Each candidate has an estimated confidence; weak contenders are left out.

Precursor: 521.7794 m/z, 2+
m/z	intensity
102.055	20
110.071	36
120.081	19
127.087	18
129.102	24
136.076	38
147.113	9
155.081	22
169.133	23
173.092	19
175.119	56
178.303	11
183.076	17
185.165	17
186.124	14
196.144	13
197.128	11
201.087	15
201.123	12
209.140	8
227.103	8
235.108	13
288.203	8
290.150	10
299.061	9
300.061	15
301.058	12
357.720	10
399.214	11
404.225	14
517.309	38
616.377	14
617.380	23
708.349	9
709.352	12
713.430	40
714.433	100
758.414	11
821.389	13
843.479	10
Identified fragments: 102.055 = a1, 173.092 = a2, 175.119 = y1, 183.076 = b2-18, 201.087 = b2, 404.225 = y3, 517.309 = y4, 616.377 = y5, 713.430 = y6
Candidate sequences:
#1 EAEPVLQTR (99%)
Mods: none | Formula: C44H75N13O16 | Error: -1.2 ppm | Bonds covered: 6 of 8 | Organism: Scylla paramamosain | Specificity: one end was not made by the enzyme

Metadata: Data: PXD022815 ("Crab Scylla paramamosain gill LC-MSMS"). The biological source of the sample is Scylla paramamosain. The proteins had been digested by trypsin. Acquisition details: instrument Orbitrap Fusion Lumos, fragmentation HCD.